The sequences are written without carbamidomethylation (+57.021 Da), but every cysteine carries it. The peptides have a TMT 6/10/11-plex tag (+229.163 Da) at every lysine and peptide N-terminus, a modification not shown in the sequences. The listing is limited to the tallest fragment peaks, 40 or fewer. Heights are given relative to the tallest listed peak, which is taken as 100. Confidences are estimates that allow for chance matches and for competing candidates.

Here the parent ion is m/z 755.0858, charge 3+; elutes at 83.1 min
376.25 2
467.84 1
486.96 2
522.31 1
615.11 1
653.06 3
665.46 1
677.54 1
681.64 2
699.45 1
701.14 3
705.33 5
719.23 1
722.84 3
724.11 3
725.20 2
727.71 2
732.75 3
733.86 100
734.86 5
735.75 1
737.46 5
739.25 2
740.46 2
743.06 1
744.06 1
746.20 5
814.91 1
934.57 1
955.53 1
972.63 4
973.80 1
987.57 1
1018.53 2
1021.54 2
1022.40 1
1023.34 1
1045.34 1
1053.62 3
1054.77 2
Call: M(+15.99)EEVEAMLLPETLKR (98%)
Theoretical neutral mass: 2262.2369 Da
Share of listed intensity explained: 66%
Taxon: Homo sapiens
Precursor neutral mass: 2262.236 Da
Peaks accounted for: y6^2+ at 486.96 | y10^2+ at 701.14 | b4 at 733.86 | b4 M+1 at 734.86 | y4 at 746.20 | y6 at 972.63 | y6 M+1 at 973.80

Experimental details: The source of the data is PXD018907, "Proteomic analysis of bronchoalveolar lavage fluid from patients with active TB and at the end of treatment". Sampled organism(s): Homo sapiens. Exploratory study of the host proteome in bronchoalveolar lavage fluid supernatant from tuberculosis patients, comparing active pretreatment TB cases with clinically cured patients at the end of standard 6-month therapy (one of whom later relapsed). All ten patient samples were multiplexed in a single TMT 10-plex set and fractionated into 10 fractions before LC-MS. Digest: trypsin. Instrument used: Orbitrap Fusion Lumos. Fragmentation used: CID. Fragment m/z values are accurate only to about 0.5.